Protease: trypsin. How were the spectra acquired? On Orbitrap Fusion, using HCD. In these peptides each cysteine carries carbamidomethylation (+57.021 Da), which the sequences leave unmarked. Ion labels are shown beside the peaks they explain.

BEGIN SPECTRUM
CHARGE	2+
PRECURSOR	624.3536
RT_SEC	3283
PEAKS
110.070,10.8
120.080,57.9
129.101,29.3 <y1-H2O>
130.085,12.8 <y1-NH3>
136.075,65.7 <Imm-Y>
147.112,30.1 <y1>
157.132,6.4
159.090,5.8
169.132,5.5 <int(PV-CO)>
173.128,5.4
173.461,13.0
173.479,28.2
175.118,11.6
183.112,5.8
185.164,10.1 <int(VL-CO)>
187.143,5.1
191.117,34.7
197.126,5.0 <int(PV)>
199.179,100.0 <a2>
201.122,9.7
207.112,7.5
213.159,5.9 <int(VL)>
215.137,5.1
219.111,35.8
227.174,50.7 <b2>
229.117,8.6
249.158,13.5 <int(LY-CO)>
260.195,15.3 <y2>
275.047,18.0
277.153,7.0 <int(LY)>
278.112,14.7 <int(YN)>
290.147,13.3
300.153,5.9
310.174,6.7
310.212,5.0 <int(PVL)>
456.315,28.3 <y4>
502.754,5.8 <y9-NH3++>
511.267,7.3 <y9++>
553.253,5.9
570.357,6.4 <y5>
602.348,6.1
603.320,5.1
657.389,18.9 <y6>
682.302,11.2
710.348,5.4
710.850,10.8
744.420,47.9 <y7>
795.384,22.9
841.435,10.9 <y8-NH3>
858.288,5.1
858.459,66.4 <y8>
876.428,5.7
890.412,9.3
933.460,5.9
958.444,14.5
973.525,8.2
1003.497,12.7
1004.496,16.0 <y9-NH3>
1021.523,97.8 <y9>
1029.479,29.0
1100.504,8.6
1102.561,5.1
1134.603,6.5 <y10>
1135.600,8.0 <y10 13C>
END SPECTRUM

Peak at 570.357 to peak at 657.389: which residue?
Delta = 87.032; match: serine (S) (residue mass 87.032).

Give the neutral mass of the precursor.
1246.693 Da, found by subtracting 1.00728 from the m/z and multiplying the difference by 2.

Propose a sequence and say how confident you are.
LLYNSSNPVLK - 0.99
Probably co-isolated: FAAYLENEYK, charge 2, m/z 624.30; its peaks: 219.111 b2, 290.147 b3, 310.174 y2, 682.302 y5, 795.384 y6, 958.444 y7, 1029.479 y8